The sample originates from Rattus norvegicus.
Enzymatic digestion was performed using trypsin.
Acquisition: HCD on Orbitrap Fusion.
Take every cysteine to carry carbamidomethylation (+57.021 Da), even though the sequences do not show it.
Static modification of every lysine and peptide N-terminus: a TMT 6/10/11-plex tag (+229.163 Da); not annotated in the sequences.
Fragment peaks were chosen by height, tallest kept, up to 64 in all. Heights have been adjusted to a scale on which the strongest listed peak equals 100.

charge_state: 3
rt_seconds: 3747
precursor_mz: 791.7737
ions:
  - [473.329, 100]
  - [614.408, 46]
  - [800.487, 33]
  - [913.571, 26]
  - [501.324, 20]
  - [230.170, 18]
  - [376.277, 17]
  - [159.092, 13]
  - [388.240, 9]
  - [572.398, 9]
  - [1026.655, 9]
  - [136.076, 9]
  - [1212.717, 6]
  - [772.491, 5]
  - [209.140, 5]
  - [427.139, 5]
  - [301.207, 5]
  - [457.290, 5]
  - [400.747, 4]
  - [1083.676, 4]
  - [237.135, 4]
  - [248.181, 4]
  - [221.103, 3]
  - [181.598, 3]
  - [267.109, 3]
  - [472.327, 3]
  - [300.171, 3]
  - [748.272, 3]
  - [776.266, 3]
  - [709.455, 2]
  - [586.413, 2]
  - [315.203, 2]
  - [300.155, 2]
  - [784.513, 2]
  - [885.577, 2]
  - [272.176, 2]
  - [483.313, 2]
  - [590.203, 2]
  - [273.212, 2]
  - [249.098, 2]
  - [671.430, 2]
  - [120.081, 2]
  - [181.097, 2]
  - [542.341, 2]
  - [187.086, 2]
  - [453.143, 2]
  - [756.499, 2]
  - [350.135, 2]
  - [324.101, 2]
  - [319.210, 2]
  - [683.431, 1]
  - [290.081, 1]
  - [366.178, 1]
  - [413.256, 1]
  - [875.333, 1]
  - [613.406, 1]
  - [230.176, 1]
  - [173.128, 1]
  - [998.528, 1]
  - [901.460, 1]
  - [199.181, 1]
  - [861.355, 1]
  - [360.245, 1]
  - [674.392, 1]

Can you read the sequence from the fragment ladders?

With m/z 791.7737 and charge 3+, the precursor has a neutral mass of 2372.299 Da.

y ions in order from the C-terminus, measured from water plus a proton (19.018):
y1 376.277: +357.259 = K(+229.16)
y2 473.329: +97.052 = P
y3 572.398: +99.069 = V
y4 709.455: +137.057 = H
y6 998.528: +289.073 = possibly C(+57.02) + E
Step from the final y ion to the whole peptide (MH+): 1374.78 = an open gap

b series, read from the N-terminus, starting from a proton (1.007):
b1 301.207: +300.200 = A with the terminal +229.16
b2 388.240: +87.033 = S
b3 501.324: +113.084 = L/I
b4 614.408: +113.084 = L/I
b5 800.487: +186.079 = W
b6 913.571: +113.084 = L/I
b7 1026.655: +113.084 = L/I
b8 1083.676: +57.021 = G
b9 1212.717: +129.041 = E

The complement of y 998.528 lies 163.07 from b 1212.717: Y

Result: ASLLWLLGEY<289.073>HVPK, incomplete where a mass is shown. L = Leu or Ile.

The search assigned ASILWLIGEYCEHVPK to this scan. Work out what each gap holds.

C(cam)E weighs 289.073, for the gap of 289.073.
The peptide's calculated mass is 2372.297 Da.

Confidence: 99%
Peak identities: 136.076 = immonium Y, 159.092 = immonium W, 209.140 = internal HV-CO, 230.170 = intact tag, 237.135 = internal HV, 249.098 = internal EH-H2O, 267.109 = internal EH, 272.176 = internal LW-CO, 273.212 = a1, 290.081 = internal CE, 300.155 = internal IGE, 300.171 = internal LW, 301.207 = b1, 324.101 = internal YC, 350.135 = internal GEY, 360.245 = a2, 366.178 = internal EHV, 376.277 = y1, 388.240 = b2, 413.256 = internal ILW, 427.139 = internal CEH, 453.143 = internal EYC, 473.329 = y2, 483.313 = b3-H2O, 501.324 = b3, 572.398 = y3, 586.413 = a4, 590.203 = internal YCEH, 614.408 = b4, 709.455 = y4, 772.491 = a5, 800.487 = b5, 885.577 = a6, 901.460 = b13 2+, 913.571 = b6, 998.528 = y6, 1026.655 = b7, 1083.676 = b8, 1212.717 = b9